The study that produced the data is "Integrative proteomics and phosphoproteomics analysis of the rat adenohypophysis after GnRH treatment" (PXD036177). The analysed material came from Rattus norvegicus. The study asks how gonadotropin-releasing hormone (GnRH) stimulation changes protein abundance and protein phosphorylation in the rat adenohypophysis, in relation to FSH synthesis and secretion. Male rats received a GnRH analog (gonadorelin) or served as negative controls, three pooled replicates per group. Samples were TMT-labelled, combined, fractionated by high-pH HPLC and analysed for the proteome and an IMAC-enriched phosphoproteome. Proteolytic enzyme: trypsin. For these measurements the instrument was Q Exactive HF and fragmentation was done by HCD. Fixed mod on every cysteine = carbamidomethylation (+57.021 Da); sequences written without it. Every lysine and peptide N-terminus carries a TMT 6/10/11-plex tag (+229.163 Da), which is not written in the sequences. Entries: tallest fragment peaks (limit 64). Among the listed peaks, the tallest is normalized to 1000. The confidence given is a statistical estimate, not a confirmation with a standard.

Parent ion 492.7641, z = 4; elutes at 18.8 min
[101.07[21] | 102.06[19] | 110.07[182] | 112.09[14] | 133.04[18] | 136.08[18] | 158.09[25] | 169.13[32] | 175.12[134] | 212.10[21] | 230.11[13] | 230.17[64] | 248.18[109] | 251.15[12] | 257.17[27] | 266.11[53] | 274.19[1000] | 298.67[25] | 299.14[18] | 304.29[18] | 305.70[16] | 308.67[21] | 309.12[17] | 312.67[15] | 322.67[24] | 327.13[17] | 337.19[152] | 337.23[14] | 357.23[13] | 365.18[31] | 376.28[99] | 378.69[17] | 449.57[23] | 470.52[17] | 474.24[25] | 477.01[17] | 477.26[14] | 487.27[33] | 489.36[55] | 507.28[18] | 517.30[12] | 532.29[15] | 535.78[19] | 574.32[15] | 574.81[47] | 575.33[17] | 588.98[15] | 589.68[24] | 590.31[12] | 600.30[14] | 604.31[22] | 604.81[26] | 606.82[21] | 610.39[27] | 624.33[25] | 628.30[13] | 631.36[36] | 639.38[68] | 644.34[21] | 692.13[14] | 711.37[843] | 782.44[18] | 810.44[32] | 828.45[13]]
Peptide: QEHCTQLESHLK
Certainty: 0.90
Modified residues: only the fixed ones
Chemical formula: C78[13C]8H140N22[15N]2O26S
Precursor mass error: -1.4 ppm
Explained intensity: 15%
Cleavages seen: 5 of 11
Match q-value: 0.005
Protein match: Early endosome antigen 1 (Eea1, A0A8I6AIN6)
Species: Rattus norvegicus
Observed mass: 1967.027 Da
Residues whose order the peaks leave open: Q1-E2, C4-E8, S9-H10
Fragment annotation: 101.07: Imm-Q | 102.06: Imm-E | 110.07: Imm-H | 133.04: Imm-C(cam) | 230.17: cleaved tag | 312.67: b3^2 | 357.23: y4^2 | 376.28: y1 | 487.27: b2 | 489.36: y2 | 624.33: b3 | 628.30: b8^2